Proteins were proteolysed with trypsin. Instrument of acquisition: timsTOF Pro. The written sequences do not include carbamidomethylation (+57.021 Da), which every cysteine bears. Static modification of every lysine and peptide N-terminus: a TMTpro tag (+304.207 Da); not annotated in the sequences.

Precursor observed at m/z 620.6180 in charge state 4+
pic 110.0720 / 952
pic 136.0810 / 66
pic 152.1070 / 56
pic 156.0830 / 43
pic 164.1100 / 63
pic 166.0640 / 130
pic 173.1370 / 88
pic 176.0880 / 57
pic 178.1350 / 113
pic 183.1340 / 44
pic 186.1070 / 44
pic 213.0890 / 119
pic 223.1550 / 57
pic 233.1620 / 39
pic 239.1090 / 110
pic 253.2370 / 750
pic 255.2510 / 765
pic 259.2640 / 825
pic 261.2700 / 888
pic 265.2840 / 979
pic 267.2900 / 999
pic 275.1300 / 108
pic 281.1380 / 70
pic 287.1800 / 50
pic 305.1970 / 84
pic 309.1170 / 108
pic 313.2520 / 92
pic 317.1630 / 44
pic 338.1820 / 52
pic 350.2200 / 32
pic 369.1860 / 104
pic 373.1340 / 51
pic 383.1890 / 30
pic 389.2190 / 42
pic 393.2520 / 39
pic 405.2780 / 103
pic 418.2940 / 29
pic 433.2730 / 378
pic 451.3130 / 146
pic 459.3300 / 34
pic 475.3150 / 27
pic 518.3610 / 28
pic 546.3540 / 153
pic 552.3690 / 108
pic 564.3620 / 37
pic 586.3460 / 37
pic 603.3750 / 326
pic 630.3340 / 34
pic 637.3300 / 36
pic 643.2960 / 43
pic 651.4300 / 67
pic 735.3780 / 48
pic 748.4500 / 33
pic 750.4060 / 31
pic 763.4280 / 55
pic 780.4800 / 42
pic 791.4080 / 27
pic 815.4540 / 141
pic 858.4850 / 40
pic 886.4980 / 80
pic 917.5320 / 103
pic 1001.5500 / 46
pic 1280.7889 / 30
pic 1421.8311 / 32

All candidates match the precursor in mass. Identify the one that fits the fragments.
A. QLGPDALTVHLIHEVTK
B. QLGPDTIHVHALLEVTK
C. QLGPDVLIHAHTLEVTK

(A)
For the b and y ions, the match counts are 11 for A, 8 for B and 8 for C.

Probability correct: 99%
Marked peaks: 110.0720 (imm(H)); 433.2730 (b1); 603.3750 (b3); 546.3540 (b2); 451.3130 (y1); 815.4540 (b5); 552.3690 (y2); 405.2780 (a1); 917.5320 (y5); 886.4980 (b6); 651.4300 (y3); 338.1820 (internal TVH); 780.4800 (y4); 586.3460 (b3-NH3); 1280.7889 (y8); 383.1890 (internal LGPD); 518.3610 (a2)